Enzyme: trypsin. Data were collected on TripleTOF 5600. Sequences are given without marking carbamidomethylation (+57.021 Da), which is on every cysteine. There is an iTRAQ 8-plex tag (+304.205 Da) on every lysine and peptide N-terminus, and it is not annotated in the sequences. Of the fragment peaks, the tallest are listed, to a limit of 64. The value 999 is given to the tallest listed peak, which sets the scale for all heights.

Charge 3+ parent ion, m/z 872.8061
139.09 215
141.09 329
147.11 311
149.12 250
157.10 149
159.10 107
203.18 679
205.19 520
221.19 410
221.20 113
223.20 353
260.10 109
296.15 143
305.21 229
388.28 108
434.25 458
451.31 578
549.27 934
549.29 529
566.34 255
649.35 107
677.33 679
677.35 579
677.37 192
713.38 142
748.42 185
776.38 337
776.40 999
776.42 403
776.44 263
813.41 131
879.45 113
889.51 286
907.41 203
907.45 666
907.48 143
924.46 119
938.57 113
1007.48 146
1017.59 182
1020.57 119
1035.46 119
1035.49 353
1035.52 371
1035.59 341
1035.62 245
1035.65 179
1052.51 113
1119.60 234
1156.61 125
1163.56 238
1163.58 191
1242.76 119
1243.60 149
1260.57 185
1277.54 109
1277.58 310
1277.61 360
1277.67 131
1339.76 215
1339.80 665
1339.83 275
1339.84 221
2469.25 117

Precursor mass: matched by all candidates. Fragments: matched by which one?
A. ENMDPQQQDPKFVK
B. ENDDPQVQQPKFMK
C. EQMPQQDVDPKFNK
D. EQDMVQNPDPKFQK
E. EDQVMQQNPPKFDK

Candidate E: EDQVMQQNPPKFDK.

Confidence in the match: 99%
Assignments: 776.40 (b4), 907.45 (b5), 677.35 (b3), 451.31 (y1), 549.29 (b2), 1035.52 (b6), 1277.61 (b8), 889.51 (PPKFD internal), 1339.83 (y6), 566.34 (y2), 1163.56 (b7), 305.21 (whole tag), 1260.57 (b8-NH3), 1242.76 (y5), 879.45 (a5), 649.35 (a3)